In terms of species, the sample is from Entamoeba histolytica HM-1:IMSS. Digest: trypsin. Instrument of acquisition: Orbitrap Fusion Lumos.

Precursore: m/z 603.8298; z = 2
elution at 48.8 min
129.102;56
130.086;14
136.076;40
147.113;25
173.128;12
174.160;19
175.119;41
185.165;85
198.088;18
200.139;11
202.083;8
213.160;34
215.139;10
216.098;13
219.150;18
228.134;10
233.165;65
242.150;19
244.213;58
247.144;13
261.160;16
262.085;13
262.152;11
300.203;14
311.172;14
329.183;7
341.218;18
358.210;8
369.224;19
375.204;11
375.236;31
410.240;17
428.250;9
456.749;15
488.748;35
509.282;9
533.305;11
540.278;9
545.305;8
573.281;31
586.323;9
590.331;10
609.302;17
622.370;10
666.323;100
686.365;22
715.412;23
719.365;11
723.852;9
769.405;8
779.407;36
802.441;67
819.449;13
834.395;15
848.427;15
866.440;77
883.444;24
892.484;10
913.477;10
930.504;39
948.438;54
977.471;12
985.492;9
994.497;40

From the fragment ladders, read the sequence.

For the precursor at m/z 603.8298 in charge state 2+, the neutral mass is 1205.645 Da.

y series (read from the C-terminus; start 19.018, water plus a proton):
y1 175.119: +156.101 = R
y2 262.152: +87.033 = S
y3 375.236: +113.084 = L/I
y5 609.302: +234.066 = a mass that would fit M(+15.99) + S
y6 666.323: +57.021 = G
y7 779.407: +113.084 = L/I
y8 866.440: +87.033 = S
y9 994.497: +128.057 = Q
End of the y ladder to MH+: 212.16 = a mass that would fit L/I + V

b series read N-terminus first; origin at a proton (1.007):
b2 213.160: +212.153 = a mass that would fit L/I + V
b3 341.218: +128.058 = Q
b4 428.250: +87.032 = S

The steps fix <gap 212.153>QSLG<gap 234.066>LSR, where a mass stands for residues that they leave open. L stands for leucine or isoleucine, which have the same mass.

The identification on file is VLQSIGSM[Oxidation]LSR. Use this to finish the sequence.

- VL: calculated 212.152, observed 212.153
- SM[Oxidation]: calculated 234.067, observed 234.066
Its calculated mass is 1205.644 Da, and the precursor gives 1205.645.

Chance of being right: 99%
Annotated peaks: 175.119 -> y1, 185.165 -> a2, 213.160 -> b2, 262.152 -> y2, 311.172 -> internal LQS-18, 329.183 -> internal LQS, 341.218 -> b3, 358.210 -> y3-17, 375.236 -> y3, 410.240 -> b4-18, 428.250 -> b4, 488.748 -> y9-18(2+), 545.305 -> y5-64, 609.302 -> y5, 666.323 -> y6, 715.412 -> y7-64, 779.407 -> y7, 802.441 -> y8-64, 848.427 -> y8-18, 866.440 -> y8, 930.504 -> y9-64, 977.471 -> y9-17, 994.497 -> y9
Probably co-isolated: FINM[Oxidation]LGM[Oxidation]PPR, 2+, precursor 604.30. Ions: 261.160 -> b2, 369.224 -> y3, 375.204 -> b3, 573.281 -> y5, 686.365 -> y6